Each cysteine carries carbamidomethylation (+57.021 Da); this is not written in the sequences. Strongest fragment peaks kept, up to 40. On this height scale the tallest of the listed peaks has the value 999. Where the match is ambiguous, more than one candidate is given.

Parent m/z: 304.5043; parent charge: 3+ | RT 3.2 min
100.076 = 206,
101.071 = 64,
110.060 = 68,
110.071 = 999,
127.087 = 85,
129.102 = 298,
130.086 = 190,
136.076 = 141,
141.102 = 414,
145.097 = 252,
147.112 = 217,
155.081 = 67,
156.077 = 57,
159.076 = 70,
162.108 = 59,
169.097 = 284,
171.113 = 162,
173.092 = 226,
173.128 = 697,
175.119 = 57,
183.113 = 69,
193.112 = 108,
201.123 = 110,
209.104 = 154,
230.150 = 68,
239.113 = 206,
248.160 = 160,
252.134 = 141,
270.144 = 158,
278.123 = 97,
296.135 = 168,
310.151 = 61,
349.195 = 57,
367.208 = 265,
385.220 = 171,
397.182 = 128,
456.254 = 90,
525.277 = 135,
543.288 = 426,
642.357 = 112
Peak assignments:
ion	m/z
y1 +K	147.112
y2 +T	248.160
y3 +H	385.220
y3++	193.112
y5 +SA	543.288
b2 +PG	155.081
y1-H2O	129.102
y1-NH3	130.086
y2-H2O	230.150
y3-H2O	367.208
y5-H2O	525.277
a2	127.087
precursor++	456.254
internal SAH-H2O	278.123
internal SAH	296.135
internal AHT	310.151
internal SAHT	397.182
immonium H	110.071
Proposed peptide: PGTLSAHTK (confident, 99%)
Precursor error: +4.2 ppm; Explained intensity: 50%; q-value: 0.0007; Residues whose order the peaks leave open: P1-G2, T3-L4, S5-A6

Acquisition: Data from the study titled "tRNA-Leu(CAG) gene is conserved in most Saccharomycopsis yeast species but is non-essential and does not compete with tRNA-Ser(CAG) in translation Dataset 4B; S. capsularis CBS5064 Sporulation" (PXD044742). Sampled organism(s): Saccharomycopsis capsularis. The sample: strain: CBS 5064; material: cells; treatment: sporulation conditions; medium: YM agar; time: 24 days at 25 °C. Digestion protease: trypsin. The measurements used Q Exactive as the mass spectrometer and HCD for fragmentation.